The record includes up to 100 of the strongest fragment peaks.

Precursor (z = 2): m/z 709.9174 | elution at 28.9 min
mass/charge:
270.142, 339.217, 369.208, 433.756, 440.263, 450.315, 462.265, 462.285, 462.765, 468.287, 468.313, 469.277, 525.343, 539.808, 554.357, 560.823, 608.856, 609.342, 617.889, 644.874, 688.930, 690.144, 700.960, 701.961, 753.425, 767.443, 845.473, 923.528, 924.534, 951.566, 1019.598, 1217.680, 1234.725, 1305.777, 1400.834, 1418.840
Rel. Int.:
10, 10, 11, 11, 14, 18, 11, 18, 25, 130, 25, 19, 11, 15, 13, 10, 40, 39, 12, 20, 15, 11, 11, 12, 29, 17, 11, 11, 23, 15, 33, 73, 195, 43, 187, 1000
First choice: LAPTIGIAVDHRR (0.90)
Modifications: none
Formula: C62H107N21O17
Mass error: +3.4 ppm
Measured neutral mass: 1417.820 Da
Residues the ladder does not order: P3-I5, A8-D10, H11-R13
Identified fragments: y3 +HRR (468.287) | y6 +AVD (753.425) | y7 2+ +I (433.756) | y8 +G (923.528) | y8 2+ (462.265) | y11 +PTI (1234.725) | y12 +A (1305.777) | b10 (951.566) | y9-NH3 (1019.598) | y10-NH3 2+ (560.823) | y11-NH3 (1217.680) | y11-H2O 2+ (608.856) | y11-NH3 2+ (609.342) | y12-NH3 2+ (644.874) | precursor (1418.840)

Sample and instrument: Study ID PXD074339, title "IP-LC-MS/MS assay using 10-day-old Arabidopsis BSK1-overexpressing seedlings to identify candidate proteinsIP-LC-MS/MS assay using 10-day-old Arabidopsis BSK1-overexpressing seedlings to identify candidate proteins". The specimen is from Arabidopsis thaliana. Sample conditions: material: seedlings; time: 10 days; extract: anti-GFP immunoprecipitation. Digestion protease: trypsin. Recorded with CID fragmentation (instrument: timsTOF Pro).